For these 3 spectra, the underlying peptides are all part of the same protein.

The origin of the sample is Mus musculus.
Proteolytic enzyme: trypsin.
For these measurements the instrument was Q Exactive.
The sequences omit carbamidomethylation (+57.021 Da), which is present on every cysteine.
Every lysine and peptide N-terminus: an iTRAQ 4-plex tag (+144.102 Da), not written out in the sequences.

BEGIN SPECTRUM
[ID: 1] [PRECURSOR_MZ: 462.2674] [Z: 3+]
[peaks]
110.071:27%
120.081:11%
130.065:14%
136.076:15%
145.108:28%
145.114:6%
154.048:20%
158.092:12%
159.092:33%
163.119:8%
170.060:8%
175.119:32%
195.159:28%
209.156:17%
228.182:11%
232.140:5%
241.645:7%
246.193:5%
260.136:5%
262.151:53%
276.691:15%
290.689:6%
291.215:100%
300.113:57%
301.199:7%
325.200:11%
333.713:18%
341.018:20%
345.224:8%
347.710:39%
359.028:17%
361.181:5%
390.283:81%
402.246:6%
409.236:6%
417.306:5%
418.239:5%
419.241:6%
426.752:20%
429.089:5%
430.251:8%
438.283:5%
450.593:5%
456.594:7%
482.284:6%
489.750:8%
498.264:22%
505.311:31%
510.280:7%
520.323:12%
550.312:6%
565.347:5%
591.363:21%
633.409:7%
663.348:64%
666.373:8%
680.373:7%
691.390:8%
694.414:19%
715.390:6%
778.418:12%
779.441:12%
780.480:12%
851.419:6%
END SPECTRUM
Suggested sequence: KYNWDVK - 0.99
Annotated peaks: 291.215: y1 | 390.283: y2 | 347.710: b3++ | 159.092: imm(W) | 505.311: y3 | 145.108: whole tag | 498.264: b5++ | 694.414: b3 | 209.156: b1++ | 136.076: imm(Y) | 691.390: y4 | 489.750: b5-NH3++ | 456.594: parent-NH3+++ | 290.689: b2++ | 417.306: b1

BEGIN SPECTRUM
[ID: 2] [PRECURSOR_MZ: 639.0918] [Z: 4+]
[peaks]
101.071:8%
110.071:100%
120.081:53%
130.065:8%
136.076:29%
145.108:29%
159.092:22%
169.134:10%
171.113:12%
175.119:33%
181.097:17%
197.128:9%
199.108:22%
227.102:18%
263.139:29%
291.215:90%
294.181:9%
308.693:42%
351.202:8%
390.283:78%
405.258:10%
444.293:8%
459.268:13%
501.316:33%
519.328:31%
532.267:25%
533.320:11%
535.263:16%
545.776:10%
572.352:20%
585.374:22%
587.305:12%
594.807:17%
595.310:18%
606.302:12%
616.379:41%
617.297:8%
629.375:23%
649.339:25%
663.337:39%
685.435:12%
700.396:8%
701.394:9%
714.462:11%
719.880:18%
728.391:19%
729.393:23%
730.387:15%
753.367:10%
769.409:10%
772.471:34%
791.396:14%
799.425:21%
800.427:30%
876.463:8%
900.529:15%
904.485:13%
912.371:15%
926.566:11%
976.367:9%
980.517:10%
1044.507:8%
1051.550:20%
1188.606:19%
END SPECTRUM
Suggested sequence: HTGFFGLFHHIVLGDDPEVK - 0.99
Annotated peaks: 110.071: imm(H) | 291.215: y1 | 390.283: y2 | 120.081: imm(F) | 308.693: y4++ | 616.379: y4 | 663.337: b10++ | 501.316: y3-H2O | 519.328: y3 | 145.108: whole tag | 199.108: int PE-CO | 1051.550: b8 | 1188.606: b9 | 595.310: b9++ isotope | 227.102: int PE | 719.880: b11++ | 594.807: b9++ | 791.396: b6 | 904.485: b7 | 587.305: b4 | 171.113: int GL | 769.409: b12++

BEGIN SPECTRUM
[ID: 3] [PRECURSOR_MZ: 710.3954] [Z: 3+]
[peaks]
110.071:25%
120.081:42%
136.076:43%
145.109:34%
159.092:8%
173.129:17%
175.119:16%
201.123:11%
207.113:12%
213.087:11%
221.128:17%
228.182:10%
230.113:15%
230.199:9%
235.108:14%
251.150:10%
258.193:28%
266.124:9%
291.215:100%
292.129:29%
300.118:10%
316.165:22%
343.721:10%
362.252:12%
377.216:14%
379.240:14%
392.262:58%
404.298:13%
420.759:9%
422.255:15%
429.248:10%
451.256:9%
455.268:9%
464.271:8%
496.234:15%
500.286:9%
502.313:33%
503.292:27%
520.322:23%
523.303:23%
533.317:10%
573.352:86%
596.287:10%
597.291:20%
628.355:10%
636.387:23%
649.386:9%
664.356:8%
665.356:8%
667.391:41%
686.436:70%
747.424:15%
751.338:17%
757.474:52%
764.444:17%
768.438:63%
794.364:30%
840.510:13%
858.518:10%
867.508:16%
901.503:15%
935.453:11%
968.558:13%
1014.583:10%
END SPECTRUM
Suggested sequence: LPFALATSSETVTFQTK - 0.99
Annotated peaks: 291.215: y1 | 573.352: b4 | 686.436: b5 | 768.438: y5 | 392.262: y2 | 757.474: b6 | 120.081: imm(F) | 667.391: y4 | 145.109: whole tag | 502.313: b3 | 258.193: b1 | 503.292: y3-NH3 | 520.322: y3 | 316.165: int PFA | 173.129: int TV-CO | 867.508: y6 | 230.113: int QT | 840.510: b7-H2O | 968.558: y7 | 201.123: int TV | 429.248: int PFAL | 1014.583: b9-H2O | 858.518: b7 | 500.286: int PFALA | 649.386: y4-H2O | 230.199: a1

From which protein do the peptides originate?
Pseudouridine-5'-phosphatase (Pudp, Q9D5U5).

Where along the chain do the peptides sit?
KYNWDVK (45-51), LPFALATSSETVTFQTK (112-128), HTGFFGLFHHIVLGDDPEVK (132-151).

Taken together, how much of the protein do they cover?
44/234 residues (19%).